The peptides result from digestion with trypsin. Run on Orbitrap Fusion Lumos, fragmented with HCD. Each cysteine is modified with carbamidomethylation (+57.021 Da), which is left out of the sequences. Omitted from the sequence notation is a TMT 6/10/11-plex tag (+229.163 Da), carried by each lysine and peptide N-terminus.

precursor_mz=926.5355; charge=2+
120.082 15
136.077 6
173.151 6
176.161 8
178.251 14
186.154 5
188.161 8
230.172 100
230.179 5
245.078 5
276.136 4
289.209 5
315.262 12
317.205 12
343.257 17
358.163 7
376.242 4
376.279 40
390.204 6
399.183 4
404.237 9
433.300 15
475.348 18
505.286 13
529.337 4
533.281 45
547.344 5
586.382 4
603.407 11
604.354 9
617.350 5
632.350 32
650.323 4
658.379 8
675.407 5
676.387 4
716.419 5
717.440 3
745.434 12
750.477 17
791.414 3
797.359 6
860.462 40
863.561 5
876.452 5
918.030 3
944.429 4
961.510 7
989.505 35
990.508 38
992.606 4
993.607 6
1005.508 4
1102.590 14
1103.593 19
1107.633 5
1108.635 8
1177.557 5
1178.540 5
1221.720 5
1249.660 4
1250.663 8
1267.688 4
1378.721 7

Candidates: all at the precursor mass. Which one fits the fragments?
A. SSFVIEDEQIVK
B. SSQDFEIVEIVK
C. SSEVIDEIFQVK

C - SSEVIDEIFQVK. Matched ions (b and y): 4 for A, 4 for B and 16 for C.

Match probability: 99%
Fragment annotation: immonium F (120.082), whole tag (230.172), internal DE (245.078), internal FQ (276.136), a1 (289.209), b1 (317.205), internal IDE (358.163), a2 (376.242), y1 (376.279), internal EIF (390.204), b2 (404.237), y2 (475.348), a3 (505.286), b3 (533.281), y3-17 (586.382), y3 (603.407), a4 (604.354), b4 (632.350), a5 (717.440), b5 (745.434), y4 (750.477), b6 (860.462), y5 (863.561), a7 (961.510), b7 (989.505), b7 isotope (990.508), y6 (992.606), b8 (1102.590), y7 (1107.633), b9 (1249.660)